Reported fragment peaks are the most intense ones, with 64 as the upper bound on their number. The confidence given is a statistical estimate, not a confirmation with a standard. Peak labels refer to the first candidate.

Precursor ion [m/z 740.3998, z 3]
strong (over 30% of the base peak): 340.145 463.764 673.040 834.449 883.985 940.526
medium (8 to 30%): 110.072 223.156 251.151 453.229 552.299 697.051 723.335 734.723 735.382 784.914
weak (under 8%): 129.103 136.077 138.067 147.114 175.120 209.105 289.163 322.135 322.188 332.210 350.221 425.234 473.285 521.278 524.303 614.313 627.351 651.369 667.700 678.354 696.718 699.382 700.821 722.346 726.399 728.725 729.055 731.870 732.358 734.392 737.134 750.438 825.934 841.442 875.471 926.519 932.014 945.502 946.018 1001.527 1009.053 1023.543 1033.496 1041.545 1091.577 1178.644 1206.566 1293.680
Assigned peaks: y16++ 883.985 | b3+ 340.145 | y17++ 940.526 | y15++ 834.449 | y8++ 463.764 | y18+++ 673.040 | y14++ 784.914 | b4+ 453.229 | imm H 110.072 | b5+ 552.299 | y13++ 735.382 | int HI 251.151 | y19+++ iso1 697.051 | precursor-NH3+++ 734.723 | int HI-CO 223.156 | a4+ 425.234 | y1+ 175.120 | y9++ 521.278 | b6+ 651.369 | y19+++ 696.718 | y16-NH3++ 875.471 | y8+ 926.519 | b12+ 1293.680 | precursor-H2O+++ 734.392 | y6+ 699.382 | y18++ 1009.053 | b3-H2O+ 322.135 | y4+ 473.285 | y12++ 678.354 | y11++ 614.313 | int AH 209.105 | y17-NH3++ 932.014 | b7+ 750.438 | int AHI 322.188 | y9+ 1041.545 | int HIV 350.221 | y17+++ 627.351 | a5+ 524.303 | y15-NH3++ 825.934 | b11+ 1178.644 | y9-H2O+ 1023.543
Proposed peptide: MAHIVVVNKADDARPEQVAR 0.99
Calculated monoisotopic mass: 2218.1641 Da
Backbone bonds with an ion: 14 of 19
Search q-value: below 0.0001
Source protein: GTPase (DVU_0068, Q72FZ5)
Position in protein: 291-310

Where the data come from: Organisms in this study: Nitratidesulfovibrio vulgaris str. Hildenborough and Methanococcus maripaludis S2. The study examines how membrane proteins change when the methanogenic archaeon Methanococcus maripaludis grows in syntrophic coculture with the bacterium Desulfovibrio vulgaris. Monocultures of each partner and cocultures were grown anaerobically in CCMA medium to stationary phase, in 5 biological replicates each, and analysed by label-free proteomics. Recorded for this sample: material: whole cells; medium: CCMA medium, anaerobic, 37 °C; time: stationary phase. Peptides were produced with trypsin as the protease. Mass spectrometer: Orbitrap Exploris 480. Fragmentation method: HCD.